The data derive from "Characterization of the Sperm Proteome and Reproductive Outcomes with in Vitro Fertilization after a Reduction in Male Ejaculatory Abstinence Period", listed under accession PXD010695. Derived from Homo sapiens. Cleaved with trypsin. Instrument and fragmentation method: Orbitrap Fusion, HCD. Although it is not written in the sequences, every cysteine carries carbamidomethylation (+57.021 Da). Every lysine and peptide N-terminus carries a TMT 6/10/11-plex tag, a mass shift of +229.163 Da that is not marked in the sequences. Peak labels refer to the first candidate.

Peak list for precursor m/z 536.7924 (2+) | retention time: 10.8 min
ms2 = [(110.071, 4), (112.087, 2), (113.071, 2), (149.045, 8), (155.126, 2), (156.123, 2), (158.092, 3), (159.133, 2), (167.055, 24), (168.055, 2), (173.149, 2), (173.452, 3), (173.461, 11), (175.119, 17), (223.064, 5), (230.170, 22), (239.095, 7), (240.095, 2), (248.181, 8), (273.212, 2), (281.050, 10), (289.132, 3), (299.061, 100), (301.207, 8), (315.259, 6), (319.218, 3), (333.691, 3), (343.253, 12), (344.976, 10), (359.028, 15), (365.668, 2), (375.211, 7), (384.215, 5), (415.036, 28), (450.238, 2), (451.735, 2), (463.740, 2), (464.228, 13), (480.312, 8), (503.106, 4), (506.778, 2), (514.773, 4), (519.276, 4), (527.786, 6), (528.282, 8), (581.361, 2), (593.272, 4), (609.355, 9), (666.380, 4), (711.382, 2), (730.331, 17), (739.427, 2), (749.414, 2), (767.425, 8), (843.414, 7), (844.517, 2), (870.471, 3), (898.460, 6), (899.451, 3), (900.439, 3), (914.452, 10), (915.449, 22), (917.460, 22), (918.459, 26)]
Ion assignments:
| m/z | ion |
|---|---|
| 110.07 | H immonium |
| 112.09 | R-NH3 immonium |
| 158.09 | y1-NH3 |
| 175.12 | y1 |
| 230.17 | intact tag |
| 289.13 | y2-NH3 |
| 315.26 | a1 |
| 333.69 | b4²⁺ |
| 343.25 | b1 |
| 365.67 | y6²⁺ |
| 375.21 | b5-H2O²⁺ |
| 384.22 | b5²⁺ |
| 464.23 | y4 |
| 480.31 | b2 |
| 527.79 | p-H2O²⁺ |
| 528.28 | p-NH3²⁺ |
| 581.36 | a3 |
| 593.27 | y5 |
| 609.36 | b3 |
| 666.38 | b4 |
| 730.33 | y6 |
| 739.43 | a5 |
| 749.41 | b5-H2O |
| 767.43 | b5 |
| 870.47 | a6 |
| 898.46 | b6 |
Candidates:
1. LHEGTMR (secure)
Modified residues: only the fixed ones | Monoisotopic mass: 1071.5698 Da | Mass error: +0.4 ppm | Share of listed intensity explained: 32% | Cleavages seen: 6 of 6 | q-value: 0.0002 | From protein: Stabilizer of axonemal microtubules 5 (SAXO5, Q8NA69) | Protein positions: 34-40 | Taxon: Homo sapiens | Measured neutral mass: 1071.570 Da | Residues whose order the peaks leave open: none